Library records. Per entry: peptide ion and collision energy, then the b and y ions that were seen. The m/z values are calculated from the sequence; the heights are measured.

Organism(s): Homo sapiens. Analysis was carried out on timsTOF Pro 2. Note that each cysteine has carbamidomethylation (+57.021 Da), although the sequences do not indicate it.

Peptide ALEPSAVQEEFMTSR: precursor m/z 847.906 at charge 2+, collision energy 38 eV
314.171=444 b3
363.199=681 y3
411.224=833 b4
494.239=903 y4
569.293=1000 b6
641.308=694 y5
668.361=625 b7
770.350=569 y6
796.420=319 b8
899.393=667 y7
1027.451=750 y8
1126.520=375 y9
1197.557=153 y10
1201.573=347 b11
1284.589=514 y11
1381.642=319 y12

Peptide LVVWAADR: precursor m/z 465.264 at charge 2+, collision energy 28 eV
213.160=289 b2
290.146=40 y2
312.228=69 b3
432.220=340 y4
618.299=293 y5
717.368=1000 y6
816.436=105 y7

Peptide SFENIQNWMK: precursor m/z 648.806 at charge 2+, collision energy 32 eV
235.108=232 b2
278.153=197 y2
364.150=66 b3
464.233=182 y3
478.193=260 b4
578.276=853 y4
591.277=174 b5
706.334=608 y5
719.336=182 b6
819.418=308 y6
833.379=82 b7
933.461=813 y7
1019.458=134 b8
1062.504=1000 y8

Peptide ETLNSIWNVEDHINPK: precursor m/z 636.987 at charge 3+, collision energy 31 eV
231.098=693 b2
358.208=412 y3
426.714=719 y7++
471.293=535 y4
533.270=553 y9++
545.257=781 b5
608.352=588 y5
626.309=482 y10++
658.341=640 b6
682.852=640 y11++
723.378=395 y6
726.367=1000 y12++
783.389=623 y13++
839.931=281 y14++
844.420=105 b7
852.421=386 y7
890.455=114 y15++
951.489=447 y8
1065.532=790 y9
1251.612=474 y10

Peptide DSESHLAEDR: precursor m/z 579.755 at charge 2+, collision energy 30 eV
290.146=529 y2
332.109=458 b3
419.141=323 b4
419.188=581 y3
490.226=871 y4
556.200=277 b5
603.310=1000 y5
669.284=219 b6
740.321=368 b7
740.369=161 y6
827.401=522 y7
869.364=142 b8
956.443=355 y8
984.391=271 b9